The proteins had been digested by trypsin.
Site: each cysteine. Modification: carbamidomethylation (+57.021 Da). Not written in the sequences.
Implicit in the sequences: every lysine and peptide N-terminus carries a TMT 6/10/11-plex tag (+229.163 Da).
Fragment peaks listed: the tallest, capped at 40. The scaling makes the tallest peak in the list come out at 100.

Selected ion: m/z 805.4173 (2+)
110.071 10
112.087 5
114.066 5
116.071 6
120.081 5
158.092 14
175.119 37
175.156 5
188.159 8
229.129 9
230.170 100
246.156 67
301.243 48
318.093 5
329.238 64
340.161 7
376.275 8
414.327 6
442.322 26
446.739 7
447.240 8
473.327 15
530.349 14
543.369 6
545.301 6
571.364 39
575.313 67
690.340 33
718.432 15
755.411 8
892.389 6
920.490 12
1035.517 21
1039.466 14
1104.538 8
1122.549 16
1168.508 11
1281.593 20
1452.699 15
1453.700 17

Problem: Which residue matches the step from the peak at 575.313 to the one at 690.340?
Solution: A gap of 115.027 fits aspartate (D), residue mass 115.027.

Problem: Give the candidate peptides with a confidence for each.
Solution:
#1 VIEFSDDSIEAR (0.99)

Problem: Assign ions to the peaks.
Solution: [(230.170, "whole tag"), (246.156, "y2"), (575.313, "y5"), (329.238, "b1"), (301.243, "a1"), (571.364, "b3"), (175.119, "y1"), (690.340, "y6"), (442.322, "b2"), (1035.517, "b7"), (1281.593, "y11"), (1122.549, "b8"), (718.432, "b4"), (158.092, "y1-NH3"), (1039.466, "y9"), (920.490, "b6"), (1168.508, "y10"), (229.129, "y2-NH3"), (1104.538, "b8-H2O"), (543.369, "a3"), (414.327, "a2"), (112.087, "immonium R-NH3"), (318.093, "internal-SDD"), (120.081, "immonium F")]

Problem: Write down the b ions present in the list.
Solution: b1, b2, b3, b4, b6, b7 and b8.

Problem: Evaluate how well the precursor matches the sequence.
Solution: Computed m/z 805.4172, giving +0.1 ppm error.